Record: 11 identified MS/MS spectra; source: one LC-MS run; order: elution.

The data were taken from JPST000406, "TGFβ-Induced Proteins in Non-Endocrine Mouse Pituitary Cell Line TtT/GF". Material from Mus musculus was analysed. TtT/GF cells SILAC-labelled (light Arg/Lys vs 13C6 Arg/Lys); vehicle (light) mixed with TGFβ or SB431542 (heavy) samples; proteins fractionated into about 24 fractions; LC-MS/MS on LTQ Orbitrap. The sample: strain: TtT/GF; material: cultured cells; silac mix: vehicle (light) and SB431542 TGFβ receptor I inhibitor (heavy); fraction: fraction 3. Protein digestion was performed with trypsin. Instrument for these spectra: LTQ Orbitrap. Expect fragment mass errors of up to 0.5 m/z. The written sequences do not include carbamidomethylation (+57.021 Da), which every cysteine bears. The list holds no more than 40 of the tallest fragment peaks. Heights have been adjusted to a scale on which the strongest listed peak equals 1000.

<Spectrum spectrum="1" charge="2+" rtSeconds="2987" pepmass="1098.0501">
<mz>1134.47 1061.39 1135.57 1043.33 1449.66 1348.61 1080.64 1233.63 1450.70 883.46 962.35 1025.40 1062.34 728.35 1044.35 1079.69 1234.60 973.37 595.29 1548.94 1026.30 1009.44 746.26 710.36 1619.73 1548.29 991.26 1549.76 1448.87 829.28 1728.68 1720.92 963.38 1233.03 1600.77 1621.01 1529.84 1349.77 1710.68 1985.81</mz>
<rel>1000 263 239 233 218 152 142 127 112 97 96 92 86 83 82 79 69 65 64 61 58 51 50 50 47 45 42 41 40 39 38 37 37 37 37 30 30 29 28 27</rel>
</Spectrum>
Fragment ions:
  595.29 y7
  1134.47 y13
  1233.63 y14
  1348.61 y15
  1449.66 y16
  1619.73 y18
  1720.92 y19
  746.26 b9
  962.35 b11
  1061.39 b12
  1529.84 b17
  1600.77 b18
  1728.68 b20
  1985.81 b23
  728.35 b9-H2O
  829.28 b10-H2O
  1043.33 b12-H2O
  1710.68 b20-H2O
  963.38 b11 M+1
  1044.35 b12-H2O M+1
  1062.34 b12 M+1
  1135.57 y13 M+1
  1234.60 y14 M+1
  1349.77 y15 M+1
  1450.70 y16 M+1
Interpretation: SGASTATAVTDVPSGNLAGAGEAGK(+6) (0.99)

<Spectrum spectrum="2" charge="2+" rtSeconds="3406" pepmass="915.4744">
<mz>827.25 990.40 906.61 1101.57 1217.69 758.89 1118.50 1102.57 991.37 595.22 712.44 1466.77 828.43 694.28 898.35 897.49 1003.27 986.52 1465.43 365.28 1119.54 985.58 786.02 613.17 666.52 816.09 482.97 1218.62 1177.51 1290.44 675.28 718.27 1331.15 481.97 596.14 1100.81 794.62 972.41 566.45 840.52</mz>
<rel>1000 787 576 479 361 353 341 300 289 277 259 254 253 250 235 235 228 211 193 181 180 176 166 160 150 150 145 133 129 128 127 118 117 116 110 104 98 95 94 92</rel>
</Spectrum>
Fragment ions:
  365.28 y3
  827.25 y7
  990.40 y8
  1118.50 y9
  1217.69 y10
  794.62 y13^2+
  613.17 b5
  712.44 b6
  840.52 b7
  1003.27 b8
  1465.43 b12
  972.41 y8-H2O
  481.97 b4-H2O
  482.97 b4-NH3
  595.22 b5-H2O
  694.28 b6-H2O
  986.52 b8-NH3
  906.61 precursor-H2O^2+
  828.43 y7 M+1
  991.37 y8 M+1
  1119.54 y9 M+1
  1218.62 y10 M+1
Interpretation: ELQELVQYPVEHPDK(+6) (0.99)

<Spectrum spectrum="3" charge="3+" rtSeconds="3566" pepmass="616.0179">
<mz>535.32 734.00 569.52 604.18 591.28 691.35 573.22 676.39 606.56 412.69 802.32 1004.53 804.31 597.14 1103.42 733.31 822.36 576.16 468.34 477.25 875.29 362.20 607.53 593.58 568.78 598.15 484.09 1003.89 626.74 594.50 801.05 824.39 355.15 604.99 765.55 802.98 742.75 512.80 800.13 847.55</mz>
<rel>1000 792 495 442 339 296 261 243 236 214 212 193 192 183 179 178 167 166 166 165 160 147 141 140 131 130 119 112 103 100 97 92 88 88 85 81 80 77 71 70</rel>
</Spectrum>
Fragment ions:
  591.28 y5
  824.39 y7
  512.80 y9^2+
  569.52 y10^2+
  626.74 y11^2+
  676.39 y12^2+
  734.00 y13^2+
  802.32 y14^2+
  535.32 y14^3+
  355.15 b6^2+
  822.36 b7
  733.31 b13^2+
  847.55 b15^2+
  362.20 b3-H2O
  691.35 b6-H2O
  804.31 b7-H2O
Interpretation: ELHDVDLAEVK(+6)PLVEK(+6) (0.99)

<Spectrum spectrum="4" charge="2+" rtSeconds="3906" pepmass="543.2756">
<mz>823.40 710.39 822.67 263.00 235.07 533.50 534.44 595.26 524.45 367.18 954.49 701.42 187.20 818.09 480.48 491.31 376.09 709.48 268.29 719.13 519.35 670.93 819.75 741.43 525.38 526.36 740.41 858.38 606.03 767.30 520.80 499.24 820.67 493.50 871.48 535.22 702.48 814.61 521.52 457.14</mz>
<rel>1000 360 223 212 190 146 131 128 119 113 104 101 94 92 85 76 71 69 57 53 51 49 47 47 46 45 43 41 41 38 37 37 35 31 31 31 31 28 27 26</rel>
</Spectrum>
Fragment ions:
  268.29 y2
  367.18 y3
  480.48 y4
  595.26 y5
  710.39 y6
  823.40 y7
  954.49 y8
  263.00 b2
  376.09 b3
  491.31 b4
  606.03 b5
  719.13 b6
  818.09 b7
  701.42 b6-H2O
  235.07 a2
  702.48 b6-H2O M+1
Interpretation: MMLDDIVSR(+6) (0.99)

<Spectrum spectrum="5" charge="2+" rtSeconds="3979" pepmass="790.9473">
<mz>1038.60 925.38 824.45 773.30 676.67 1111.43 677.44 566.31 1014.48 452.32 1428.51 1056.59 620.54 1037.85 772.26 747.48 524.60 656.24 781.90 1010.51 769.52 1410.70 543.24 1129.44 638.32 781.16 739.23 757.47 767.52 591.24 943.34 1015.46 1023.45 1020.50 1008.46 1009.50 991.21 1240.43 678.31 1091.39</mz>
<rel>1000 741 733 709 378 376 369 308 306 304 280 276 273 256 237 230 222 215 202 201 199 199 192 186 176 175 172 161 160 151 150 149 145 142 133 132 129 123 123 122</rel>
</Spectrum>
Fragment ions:
  452.32 y4
  767.52 y7
  824.45 y8
  925.38 y9
  1038.60 y10
  543.24 b5
  656.24 b6
  757.47 b7
  943.34 b9
  1129.44 b11
  1428.51 b14
  1020.50 y10-H2O
  739.23 b7-H2O
  1111.43 b11-H2O
  1410.70 b14-H2O
  638.32 y6 or b6-H2O
  781.90 precursor-H2O^2+
Interpretation: VDQSILTGESVSVIK(+6) (0.99)

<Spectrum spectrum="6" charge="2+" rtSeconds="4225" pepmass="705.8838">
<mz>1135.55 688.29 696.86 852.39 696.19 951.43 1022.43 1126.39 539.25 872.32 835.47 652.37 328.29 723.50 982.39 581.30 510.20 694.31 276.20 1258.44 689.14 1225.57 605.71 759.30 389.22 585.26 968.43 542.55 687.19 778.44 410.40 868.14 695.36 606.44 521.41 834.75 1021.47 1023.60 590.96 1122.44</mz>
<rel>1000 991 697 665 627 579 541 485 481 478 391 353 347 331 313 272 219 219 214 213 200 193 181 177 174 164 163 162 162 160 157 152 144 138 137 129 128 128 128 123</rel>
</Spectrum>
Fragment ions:
  539.25 y4
  652.37 y5
  723.50 y6
  852.39 y7
  951.43 y8
  1022.43 y9
  1135.55 y10
  276.20 b2
  389.22 b3
  688.29 b6
  759.30 b7
  872.32 b8
  1258.44 b11
  696.86 precursor-H2O^2+
  689.14 b6 M+1
  1023.60 y9 M+1
Interpretation: FQLAVEALEQEK(+6) (0.99)

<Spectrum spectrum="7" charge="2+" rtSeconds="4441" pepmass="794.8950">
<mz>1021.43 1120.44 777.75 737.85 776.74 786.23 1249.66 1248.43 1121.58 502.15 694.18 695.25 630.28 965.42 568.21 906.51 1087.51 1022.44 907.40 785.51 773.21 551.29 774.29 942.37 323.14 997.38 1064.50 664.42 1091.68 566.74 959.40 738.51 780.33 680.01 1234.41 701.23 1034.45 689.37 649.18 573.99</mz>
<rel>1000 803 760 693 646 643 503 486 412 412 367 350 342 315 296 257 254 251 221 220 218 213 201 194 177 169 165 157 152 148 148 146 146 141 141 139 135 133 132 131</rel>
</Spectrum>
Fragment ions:
  502.15 y4
  630.28 y5
  906.51 y7
  1021.43 y8
  1120.44 y9
  1248.43 y10
  689.37 y11^2+
  737.85 y12^2+
  568.21 b5
  959.40 b8
  1087.51 b9
  1234.41 b10
  323.14 b3-H2O
  551.29 b5-NH3
  942.37 b8-NH3
  786.23 precursor-H2O^2+
  1022.44 y8 M+1
  1121.58 y9 M+1
Interpretation: NPEQVDLYQFMAK(+6) (0.99)

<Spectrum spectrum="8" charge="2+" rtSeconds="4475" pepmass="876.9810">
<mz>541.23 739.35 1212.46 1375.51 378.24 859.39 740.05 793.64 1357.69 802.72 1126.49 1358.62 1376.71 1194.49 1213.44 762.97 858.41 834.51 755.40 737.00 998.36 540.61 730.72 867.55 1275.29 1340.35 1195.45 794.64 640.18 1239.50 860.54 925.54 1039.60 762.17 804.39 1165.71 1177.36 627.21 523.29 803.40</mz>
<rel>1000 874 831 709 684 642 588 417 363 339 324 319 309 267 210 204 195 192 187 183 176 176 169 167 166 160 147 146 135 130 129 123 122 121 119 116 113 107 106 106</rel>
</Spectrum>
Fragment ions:
  378.24 y3
  541.23 y4
  640.18 y5
  755.40 y6
  925.54 y8
  1039.60 y9
  1126.49 y10
  1239.50 y11
  627.21 b6
  998.36 b10
  1212.46 b12
  1375.51 b13
  523.29 y4-H2O
  1194.49 b12-H2O
  1357.69 b13-H2O
  1195.45 b12-H2O M+1
  1213.44 b12 M+1
  1358.62 b13-H2O M+1
Interpretation: ITADLLSNGIDVYPQK(+6) (0.99)

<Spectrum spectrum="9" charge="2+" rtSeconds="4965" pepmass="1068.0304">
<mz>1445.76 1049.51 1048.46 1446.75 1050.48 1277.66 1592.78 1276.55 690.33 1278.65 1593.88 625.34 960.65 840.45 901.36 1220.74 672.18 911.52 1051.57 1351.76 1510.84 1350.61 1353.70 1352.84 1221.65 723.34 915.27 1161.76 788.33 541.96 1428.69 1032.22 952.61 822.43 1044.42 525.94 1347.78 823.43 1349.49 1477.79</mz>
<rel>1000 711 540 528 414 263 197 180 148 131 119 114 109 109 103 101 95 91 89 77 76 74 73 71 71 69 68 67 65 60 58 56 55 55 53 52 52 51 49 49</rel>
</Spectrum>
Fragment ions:
  625.34 y5
  788.33 y6
  901.36 y7
  1220.74 y10
  1445.76 y13
  723.34 y13^2+
  1592.78 y14
  690.33 b6
  1347.78 b13
  1510.84 b14
  1428.69 y13-NH3
  1044.42 b10-H2O
  1221.65 y10 M+1
  1446.75 y13 M+1
  1593.88 y14 M+1
Interpretation: TLQEAFPGAFGDLYTQNTR(+6) (0.90)

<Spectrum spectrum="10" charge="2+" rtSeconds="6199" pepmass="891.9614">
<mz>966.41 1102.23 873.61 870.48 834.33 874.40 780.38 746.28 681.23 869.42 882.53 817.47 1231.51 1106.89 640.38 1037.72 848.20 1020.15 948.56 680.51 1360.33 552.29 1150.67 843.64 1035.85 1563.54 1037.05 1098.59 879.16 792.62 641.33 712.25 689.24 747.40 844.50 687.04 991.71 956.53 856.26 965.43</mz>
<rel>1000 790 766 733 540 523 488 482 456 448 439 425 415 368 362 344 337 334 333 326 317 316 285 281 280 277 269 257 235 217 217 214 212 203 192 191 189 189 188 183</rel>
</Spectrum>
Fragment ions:
  552.29 y4
  681.23 y5
  780.38 y6
  966.41 y7
  1037.72 y8
  1150.67 y9
  746.28 b6
  817.47 b7
  1231.51 b10
  882.53 precursor-H2O^2+
  747.40 b6 M+1
Interpretation: YLQDLLAWVEENQR(+6) (0.99)

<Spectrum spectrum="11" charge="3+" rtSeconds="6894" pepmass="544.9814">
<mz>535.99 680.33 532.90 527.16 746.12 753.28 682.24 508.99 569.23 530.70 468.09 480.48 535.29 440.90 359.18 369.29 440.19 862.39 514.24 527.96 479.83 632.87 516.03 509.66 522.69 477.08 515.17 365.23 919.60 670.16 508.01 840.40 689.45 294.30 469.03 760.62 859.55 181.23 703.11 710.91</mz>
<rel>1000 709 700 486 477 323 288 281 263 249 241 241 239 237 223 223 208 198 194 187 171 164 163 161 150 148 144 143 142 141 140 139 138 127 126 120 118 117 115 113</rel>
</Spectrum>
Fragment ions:
  181.23 y1
  294.30 y2
  365.23 y3
  680.33 y6
  440.90 y8^2+
  532.90 y10^2+
  632.87 y12^2+
  689.45 y13^2+
  746.12 y14^2+
  369.29 b4
  440.19 b5
  569.23 b6
  682.24 b7
  753.28 b8
  840.40 b9
  477.08 b10^2+
  670.16 b14^2+
Interpretation: AALLAELASLEADALR(+6) (0.99)